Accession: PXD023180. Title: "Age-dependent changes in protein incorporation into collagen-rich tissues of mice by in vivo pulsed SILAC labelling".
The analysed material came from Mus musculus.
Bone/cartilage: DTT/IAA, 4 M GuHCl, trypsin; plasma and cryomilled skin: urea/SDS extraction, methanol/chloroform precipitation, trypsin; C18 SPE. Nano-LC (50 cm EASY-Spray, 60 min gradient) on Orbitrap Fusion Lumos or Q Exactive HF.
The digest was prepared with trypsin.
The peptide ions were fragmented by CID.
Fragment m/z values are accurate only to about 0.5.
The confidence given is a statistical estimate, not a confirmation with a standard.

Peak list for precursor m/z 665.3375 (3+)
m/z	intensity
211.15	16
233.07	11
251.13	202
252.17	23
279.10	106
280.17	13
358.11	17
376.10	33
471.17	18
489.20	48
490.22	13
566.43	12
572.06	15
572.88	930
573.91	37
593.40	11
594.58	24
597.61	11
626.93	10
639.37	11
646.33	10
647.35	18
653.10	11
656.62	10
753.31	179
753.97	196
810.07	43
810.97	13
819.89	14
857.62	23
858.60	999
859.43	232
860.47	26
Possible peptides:
* DYPLPDVAHVTM(+15.99)LSASQK(+6.02) (confidence 0.85)
Mods: oxidation on M12 and a heavy SILAC label on K18
Calculated mass: 1992.9922 Da
Error: -0.8 ppm
Intensity explained: 77%
Bond coverage: 4 of 17
From protein: Cytochrome c oxidase subunit 4 isoform 1, mitochondrial (Cox4i1, P19783)
Position in protein: 43-60
Taxon: Mus musculus
Stretches of unproven order: D1-Y2, P5-S16, Q17-K18
Peaks accounted for:
211.15	16	?
233.07	11	?
251.13	202	a2
252.17	23	?
279.10	106	b2
280.17	13	?
358.11	17	?
376.10	33	b3
471.17	18	?
489.20	48	b4
490.22	13	b4+i
566.43	12	?
572.06	15	?
572.88	930	y16^3
573.91	37	?
593.40	11	?
594.58	24	?
597.61	11	?
626.93	10	?
639.37	11	?
646.33	10	?
647.35	18	?
653.10	11	?
656.62	10	?
753.31	179	y14^2
753.97	196	?
810.07	43	y15^2
810.97	13	?
819.89	14	?
857.62	23	b16^2
858.60	999	y16^2
859.43	232	?
860.47	26	?